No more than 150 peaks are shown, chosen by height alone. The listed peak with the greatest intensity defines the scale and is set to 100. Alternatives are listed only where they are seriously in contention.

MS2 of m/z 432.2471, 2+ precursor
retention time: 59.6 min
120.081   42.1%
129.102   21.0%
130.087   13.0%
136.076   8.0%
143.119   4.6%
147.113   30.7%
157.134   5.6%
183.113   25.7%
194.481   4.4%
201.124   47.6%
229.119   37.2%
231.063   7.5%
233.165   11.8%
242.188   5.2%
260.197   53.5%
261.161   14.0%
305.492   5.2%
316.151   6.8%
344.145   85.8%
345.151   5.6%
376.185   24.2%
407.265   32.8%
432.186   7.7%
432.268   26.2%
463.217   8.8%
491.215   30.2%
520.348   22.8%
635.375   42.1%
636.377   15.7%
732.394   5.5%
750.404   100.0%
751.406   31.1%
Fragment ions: y1 +K at 147.113, y2 +L at 260.197, y3 +F at 407.265, y4 +L at 520.348, y5 +D at 635.375, y6 +D at 750.404, b2 +LD at 229.119, b3 +D at 344.145, y1-H2O at 129.102, y1-NH3 at 130.087, y2-H2O at 242.188, y6-H2O at 732.394, a2 at 201.124, a3 at 316.151, int DD at 231.063, int LF-CO at 233.165, int LF at 261.161, int DLF at 376.185, int DDLF at 491.215, immonium F at 120.081, b3 isotope at 345.151, y5 isotope at 636.377, y6 isotope at 751.406
Candidate: LDDLFLK
Match confidence: 99%
PTMs: none
Calculated monoisotopic mass: 862.4800 Da
Precursor mass error: -0.4 ppm
Explained intensity: 88%
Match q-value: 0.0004
Source protein: Leucine-rich PPR motif-containing protein, mitochondrial (LRPPRC, P42704)
Taxon: Homo sapiens
Precursor neutral mass: 862.480 Da
Order not shown by the fragments: none

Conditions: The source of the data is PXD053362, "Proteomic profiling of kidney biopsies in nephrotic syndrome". Taxonomy: Homo sapiens. The sample: material: laser-microdissected kidney biopsy tissue (FFPE); clinical group: idiopathic nephrotic syndrome. The digest was prepared with trypsin. Fragmentation was carried out by HCD, with Orbitrap Exploris 480 as the instrument.